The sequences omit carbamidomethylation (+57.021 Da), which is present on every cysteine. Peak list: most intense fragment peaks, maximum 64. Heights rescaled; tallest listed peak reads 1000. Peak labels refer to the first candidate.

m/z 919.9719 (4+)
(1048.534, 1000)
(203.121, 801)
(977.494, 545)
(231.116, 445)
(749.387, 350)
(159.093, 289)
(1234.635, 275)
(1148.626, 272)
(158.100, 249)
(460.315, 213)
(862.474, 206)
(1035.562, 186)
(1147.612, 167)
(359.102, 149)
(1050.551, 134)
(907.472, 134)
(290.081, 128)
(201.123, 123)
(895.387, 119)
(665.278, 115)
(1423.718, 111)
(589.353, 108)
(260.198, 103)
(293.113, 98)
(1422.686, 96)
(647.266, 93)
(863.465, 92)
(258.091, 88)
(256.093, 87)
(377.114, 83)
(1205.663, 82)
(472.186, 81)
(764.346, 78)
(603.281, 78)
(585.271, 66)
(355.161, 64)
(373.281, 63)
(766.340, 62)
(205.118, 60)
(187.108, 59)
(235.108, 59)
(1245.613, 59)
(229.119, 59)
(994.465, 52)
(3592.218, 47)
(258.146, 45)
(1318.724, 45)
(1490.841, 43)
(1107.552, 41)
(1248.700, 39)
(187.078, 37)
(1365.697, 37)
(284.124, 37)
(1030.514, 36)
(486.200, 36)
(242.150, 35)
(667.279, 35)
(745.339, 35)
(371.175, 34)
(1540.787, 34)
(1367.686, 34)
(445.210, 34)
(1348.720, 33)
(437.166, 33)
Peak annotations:
m/z 1048.534: y9
m/z 203.121: a2
m/z 977.494: y8
m/z 231.116: b2
m/z 749.387: y6
m/z 159.093: imm W
m/z 1234.635: y11
m/z 460.315: y4
m/z 862.474: y7
m/z 1147.612: y10
m/z 359.102: int CES-H2O
m/z 290.081: int CE
m/z 201.123: int SI
m/z 895.387: b8
m/z 589.353: y5
m/z 260.198: y2
m/z 293.113: int YE
m/z 1422.686: y13
m/z 377.114: int CES
m/z 603.281: b6
m/z 585.271: b6-H2O
m/z 373.281: y3
m/z 766.340: b7
m/z 187.108: int SV
m/z 235.108: int AY
m/z 229.119: int EV
m/z 994.465: b9
m/z 258.146: int SVA
m/z 1107.552: b10
m/z 1365.697: y12
m/z 1030.514: y9-H2O
m/z 242.150: int AIG
m/z 445.210: b4
m/z 1348.720: b12
m/z 437.166: int DSAY
Ranking:
1) MVVDSAYEVIKLKGYTSWAIGMSVADLCESILK: 0.99
Modifications: only the fixed ones | Calculated monoisotopic mass: 3675.8602 Da | Error: -0.5 ppm | Explained intensity: 71% | Cleavages seen: 20 of 32

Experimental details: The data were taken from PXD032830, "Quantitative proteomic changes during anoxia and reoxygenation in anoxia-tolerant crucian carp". The study asks how the proteome of the anoxia-tolerant crucian carp responds to anoxia and reoxygenation. Brain, heart and liver from fish kept in normoxia, five days of anoxia, or five days of anoxia plus one day of reoxygenation (six fish per group) were analysed by label-free proteomics. Recorded for this sample: organism: Carassius carassius. Digestion was done with trypsin. Analysis was carried out on Q Exactive.